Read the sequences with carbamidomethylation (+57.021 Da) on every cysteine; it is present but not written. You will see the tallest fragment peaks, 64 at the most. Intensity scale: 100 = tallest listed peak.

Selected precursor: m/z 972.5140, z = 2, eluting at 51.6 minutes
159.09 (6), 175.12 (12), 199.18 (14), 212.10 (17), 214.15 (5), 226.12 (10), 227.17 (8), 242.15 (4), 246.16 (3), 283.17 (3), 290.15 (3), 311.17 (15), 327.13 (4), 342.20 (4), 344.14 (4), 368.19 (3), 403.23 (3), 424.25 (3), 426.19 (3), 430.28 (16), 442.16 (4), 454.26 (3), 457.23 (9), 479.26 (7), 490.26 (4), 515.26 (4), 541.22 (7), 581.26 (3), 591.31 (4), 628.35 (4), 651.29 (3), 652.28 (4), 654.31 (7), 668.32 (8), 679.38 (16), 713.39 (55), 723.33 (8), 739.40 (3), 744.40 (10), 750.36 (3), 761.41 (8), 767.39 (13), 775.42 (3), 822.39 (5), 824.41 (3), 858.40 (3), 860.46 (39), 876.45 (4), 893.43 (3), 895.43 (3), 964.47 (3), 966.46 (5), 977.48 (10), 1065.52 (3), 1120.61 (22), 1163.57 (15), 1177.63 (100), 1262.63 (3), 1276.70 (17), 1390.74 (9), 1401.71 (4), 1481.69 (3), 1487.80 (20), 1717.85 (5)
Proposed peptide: LLDDPNVGFLFPADAIAR 0.99
Theoretical neutral mass: 1943.0153 Da
Precursor error: -0.9 ppm
Intensity explained: 70%
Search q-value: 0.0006
Peptide ends: one end was not made by the enzyme
Order not shown by the fragments: F9-L10, P12-D14, A15-I16
Peak assignments:
- 175.12: y1+
- 199.18: a2+
- 212.10: internal-PN
- 227.17: b2+
- 246.16: y2+
- 311.17: internal-PNV
- 327.13: internal-DPN
- 342.20: b3+
- 344.14: internal-LDD
- 368.19: internal-PNVG
- 430.28: y4+
- 442.16: internal-DDPN
- 457.23: b4+
- 515.26: internal-PNVGF
- 651.29: b6-NH3+
- 668.32: b6+
- 713.39: y7+
- 744.40: y14++
- 750.36: b7-NH3+
- 767.39: b7+
- 824.41: b8+
- 860.46: y8+
- 1120.61: y10+
- 1177.63: y11+
- 1276.70: y12+
- 1390.74: y13+
- 1487.80: y14+
- 1717.85: y16+

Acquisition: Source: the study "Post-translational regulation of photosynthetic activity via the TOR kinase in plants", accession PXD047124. Biological source: Nicotiana benthamiana. Conditions of this sample: material: leaf; treatment: biotin labelling; time: 30 min; extract: streptavidin enrichment of biotinylated proteins. Digestion enzyme: trypsin. Mass spectrometer: Q Exactive. Fragmentation method: HCD.